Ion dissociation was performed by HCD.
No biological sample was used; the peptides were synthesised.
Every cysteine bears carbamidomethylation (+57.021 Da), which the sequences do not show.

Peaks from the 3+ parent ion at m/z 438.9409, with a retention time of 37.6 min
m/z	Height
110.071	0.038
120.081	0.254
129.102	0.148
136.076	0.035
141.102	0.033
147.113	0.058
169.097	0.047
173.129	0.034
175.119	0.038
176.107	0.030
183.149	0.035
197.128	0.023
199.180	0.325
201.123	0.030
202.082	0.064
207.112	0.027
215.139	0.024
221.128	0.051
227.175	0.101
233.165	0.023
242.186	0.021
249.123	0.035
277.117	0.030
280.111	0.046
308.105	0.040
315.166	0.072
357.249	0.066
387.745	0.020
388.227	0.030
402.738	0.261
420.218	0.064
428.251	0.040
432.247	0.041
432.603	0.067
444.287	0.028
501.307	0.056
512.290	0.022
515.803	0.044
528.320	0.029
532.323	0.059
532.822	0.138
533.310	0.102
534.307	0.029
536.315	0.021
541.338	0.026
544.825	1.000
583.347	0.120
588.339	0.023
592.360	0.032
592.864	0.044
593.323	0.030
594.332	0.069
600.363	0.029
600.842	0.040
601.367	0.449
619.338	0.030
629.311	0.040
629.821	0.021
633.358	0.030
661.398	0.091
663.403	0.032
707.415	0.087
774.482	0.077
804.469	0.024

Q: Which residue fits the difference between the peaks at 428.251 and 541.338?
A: Peak-to-peak difference 113.087; matches leucine or isoleucine (L/I), residue mass 113.084.

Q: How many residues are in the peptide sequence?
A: It contains 12 residues.

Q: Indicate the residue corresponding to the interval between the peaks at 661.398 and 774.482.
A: The gap equals 113.084 and corresponds to leucine or isoleucine (L/I), which has a residue mass of 113.084.

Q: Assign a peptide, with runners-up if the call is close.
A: IISNILKLSSAR
Match confidence: very strong, 99%

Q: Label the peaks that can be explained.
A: y1 at 175.119, y4 at 420.218, y6 at 661.398, y7 at 774.482, y7²⁺ at 387.745, y8²⁺ at 444.287, y9²⁺ at 501.307, y10²⁺ at 544.825, y11²⁺ at 601.367, b2 at 227.175, b4 at 428.251, b5 at 541.338, y10-NH3²⁺ at 536.315, y11-H2O²⁺ at 592.360, a2 at 199.180, int. IS-CO at 173.129, int. IS at 201.123, int. SN at 202.082, int. LK at 242.186, int. ISN at 315.166, y11-H2O²⁺+i at 592.864

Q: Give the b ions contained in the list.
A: b2, b4 and b5.

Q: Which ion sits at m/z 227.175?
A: You are looking at b2 at m/z 227.175, which corresponds to the first 2 residues (II), charge 1+.